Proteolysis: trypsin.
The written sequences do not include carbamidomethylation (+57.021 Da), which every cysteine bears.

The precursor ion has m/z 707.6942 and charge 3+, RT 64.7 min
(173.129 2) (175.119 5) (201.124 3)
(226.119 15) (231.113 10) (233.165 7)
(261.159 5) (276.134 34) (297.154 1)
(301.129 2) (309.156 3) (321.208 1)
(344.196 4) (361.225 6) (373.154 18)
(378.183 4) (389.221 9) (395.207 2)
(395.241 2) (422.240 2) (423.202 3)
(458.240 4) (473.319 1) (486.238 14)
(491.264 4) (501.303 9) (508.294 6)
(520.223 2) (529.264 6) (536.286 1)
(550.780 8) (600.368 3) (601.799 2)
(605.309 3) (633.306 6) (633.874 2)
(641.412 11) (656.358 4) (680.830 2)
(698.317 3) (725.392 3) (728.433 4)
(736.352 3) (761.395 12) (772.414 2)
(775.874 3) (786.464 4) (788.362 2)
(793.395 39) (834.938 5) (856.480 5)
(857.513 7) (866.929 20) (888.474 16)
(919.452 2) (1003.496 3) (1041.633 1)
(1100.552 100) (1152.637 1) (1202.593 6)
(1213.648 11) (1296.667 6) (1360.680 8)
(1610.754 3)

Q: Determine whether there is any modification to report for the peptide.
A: Yes. Modification entry: oxidation on M8.

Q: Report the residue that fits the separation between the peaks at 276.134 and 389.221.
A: The step is 113.087; leucine or isoleucine (L/I) has residue mass 113.084 and matches it.

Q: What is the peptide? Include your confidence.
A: GAFLFPQM(+15.99)IPDCSPAGLKR (secure)

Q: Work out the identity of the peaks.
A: y(1) 175.12 | y(4) 473.32 | y(6) 641.41 | y(6)^2 321.21 | y(7) 728.43 | y(8) 888.47 | y(9) 1003.50 | y(10) 1100.55 | y(10)^2 550.78 | y(11) 1213.65 | y(12) 1360.68 | y(12)^2 680.83 | y(14)^2 793.40 | y(15)^2 866.93 | b(3) 276.13 | b(4) 389.22 | b(5) 536.29 | b(7) 761.40 | y(12)-64 1296.67 | y(13)-17^2 736.35 | a(4) 361.23 | a(5) 508.29 | internal PQ 226.12 | internal FL-28 233.17 | internal FL 261.16 | internal PQM(+15.99) 373.15 | internal PQM(+15.99)I 486.24 | internal FPQM(+15.99) 520.22 | internal PQM(+15.99)IPD 698.32
Looks chimeric with: TVKPTESIPQAIASVVPGTVK, charge 3, m/z 708.07; its peaks: b(2) 201.12 | y(5) 501.30 | y(6) 600.37 | b(6) 656.36 | b(8) 856.48 | y(9) 857.51 | y(11) 1041.63